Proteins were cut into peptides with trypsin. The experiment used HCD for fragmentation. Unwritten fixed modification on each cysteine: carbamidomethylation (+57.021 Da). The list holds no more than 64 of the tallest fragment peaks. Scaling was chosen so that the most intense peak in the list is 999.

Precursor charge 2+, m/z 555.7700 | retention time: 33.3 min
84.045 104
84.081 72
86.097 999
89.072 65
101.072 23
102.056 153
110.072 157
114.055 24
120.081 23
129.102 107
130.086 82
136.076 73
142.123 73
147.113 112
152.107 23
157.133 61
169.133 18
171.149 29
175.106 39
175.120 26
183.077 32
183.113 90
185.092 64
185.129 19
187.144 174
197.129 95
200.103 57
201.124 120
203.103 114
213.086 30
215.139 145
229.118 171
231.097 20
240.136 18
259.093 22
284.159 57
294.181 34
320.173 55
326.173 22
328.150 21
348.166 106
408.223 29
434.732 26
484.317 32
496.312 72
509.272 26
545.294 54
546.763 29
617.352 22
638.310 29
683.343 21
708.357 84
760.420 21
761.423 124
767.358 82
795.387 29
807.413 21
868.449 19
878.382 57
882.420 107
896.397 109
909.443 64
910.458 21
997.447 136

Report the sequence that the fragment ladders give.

Neutral precursor mass: 1109.525 Da, from m/z 555.7700 at charge 2+.

y series read C-terminus first; origin at water plus a proton (19.018):
y1 147.113: +128.095 = K
y2 294.181: +147.068 = F
y3 408.223: +114.042 = N
y4 509.272: +101.049 = T
y5 638.310: +129.038 = E
y6 767.358: +129.048 = E
y7 896.397: +129.039 = tentatively E
y8 997.447: +101.050 = T
The last y ion falls 113.09 short of MH+, which corresponds to L/I

What the steps support is LT[gap 129.039]EETNFK; they leave the rest open. I and L are not distinguished.

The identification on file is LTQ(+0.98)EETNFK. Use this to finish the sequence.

Gap 129.039 -> Q(+0.98) (129.043)
Its calculated mass is 1109.524 Da, and the precursor gives 1109.525.

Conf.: firm
Assignments: 86.097 -> L/I immonium, 187.144 -> a2, 102.056 -> E immonium, 215.139 -> b2, 997.447 -> y8, 203.103 -> internal TQ(+0.98)-28, 147.113 -> y1, 896.397 -> y7, 129.102 -> y1-18, 84.045 -> E-18 immonium, 197.129 -> b2-18, 130.086 -> y1-17, 767.358 -> y6, 84.081 -> K-17 immonium, 878.382 -> y7-18, 294.181 -> y2, 213.086 -> internal TQ(+0.98)-18, 546.763 -> prec-18^2, 638.310 -> y5, 408.223 -> y3, 509.272 -> y4, 120.081 -> F immonium, 259.093 -> internal Q(+0.98)E, 326.173 -> b3-18, 231.097 -> internal TQ(+0.98)